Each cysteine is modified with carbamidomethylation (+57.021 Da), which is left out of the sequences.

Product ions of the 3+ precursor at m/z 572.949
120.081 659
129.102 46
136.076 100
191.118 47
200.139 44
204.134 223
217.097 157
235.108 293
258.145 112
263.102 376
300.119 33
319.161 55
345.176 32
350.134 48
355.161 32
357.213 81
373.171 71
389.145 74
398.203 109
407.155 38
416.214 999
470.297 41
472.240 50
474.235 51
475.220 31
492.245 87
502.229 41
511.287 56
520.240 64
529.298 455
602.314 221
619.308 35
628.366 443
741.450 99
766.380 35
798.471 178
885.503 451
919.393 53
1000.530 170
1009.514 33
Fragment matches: y2 +GK (204.134), y6 (602.314), b6 (766.380), y1-H2O (129.102), imm(Y) (136.076)
Call: YKVM[Oxidation]IDWYPSDVGK - possible, 60% or something unlisted - possible, 40%

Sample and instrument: Sample origin: Candidatus Nitrosocaldus cavascurensis. Sample conditions: material: cell membrane fraction; medium: freshwater medium with 1 mM ammonium chloride and 1 mM pyruvate; setting: bioreactor batch culture at 68 °C, pH 7.0; extract: n-dodecyl-beta-D-maltoside solubilized membrane proteins, blue-native PAGE gel bands. Proteolysis was carried out with trypsin. These spectra were measured on Q Exactive HF. Fragment peaks have been charge-reduced to 1+ wherever their charge could be determined.